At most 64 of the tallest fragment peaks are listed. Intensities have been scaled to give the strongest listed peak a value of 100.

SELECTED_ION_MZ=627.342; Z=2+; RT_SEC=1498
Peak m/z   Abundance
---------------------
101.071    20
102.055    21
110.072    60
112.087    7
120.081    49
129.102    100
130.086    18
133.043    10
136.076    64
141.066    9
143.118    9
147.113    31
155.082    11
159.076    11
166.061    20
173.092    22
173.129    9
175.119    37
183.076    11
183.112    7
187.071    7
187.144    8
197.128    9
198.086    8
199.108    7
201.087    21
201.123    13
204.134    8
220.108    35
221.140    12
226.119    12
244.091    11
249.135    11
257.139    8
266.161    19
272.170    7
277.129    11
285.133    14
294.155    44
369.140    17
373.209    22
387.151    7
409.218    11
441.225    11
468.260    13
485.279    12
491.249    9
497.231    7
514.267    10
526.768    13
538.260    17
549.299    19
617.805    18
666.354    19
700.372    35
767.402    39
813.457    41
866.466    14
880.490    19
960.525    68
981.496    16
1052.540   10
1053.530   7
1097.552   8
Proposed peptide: [Carbamidomethyl]-VHFISQPVNR
Reliability: moderate, 70%
Lower-ranked matches: VH[Carbamidomethyl]FISQPVNR (very low, 15%); something else (very low, 15%)
The fragments leave the site open.
Protein: Uncharacterized protein (PTTT1_LOCUS54551, A0A8J9X7T0) | Location: 25-34
Annotation (first sequence): 129.102 (a1); 960.525 (y8); 110.072 (Imm-H); 120.081 (Imm-F); 294.155 (b2); 813.457 (y7); 175.119 (y1); 700.372 (y6); 101.071 (Imm-Q); 266.161 (a2); 549.299 (y9(2+)); 285.133 (int. HF); 866.466 (b7); 468.260 (y4-NH3); 201.123 (int. IS); 485.279 (y4); 226.119 (int. QP); 441.225 (b3); 173.129 (int. IS-CO); 197.128 (int. PV); 257.139 (int. HF-CO); 112.087 (Imm-R-NH3); 183.112 (int. IS-H2O)

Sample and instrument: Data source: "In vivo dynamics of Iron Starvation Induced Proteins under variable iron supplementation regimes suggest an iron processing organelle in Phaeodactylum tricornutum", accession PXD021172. organism=Phaeodactylum tricornutum. Sample details: material: cells. The proteins had been digested by trypsin. Mass spectrometer: Q Exactive Plus.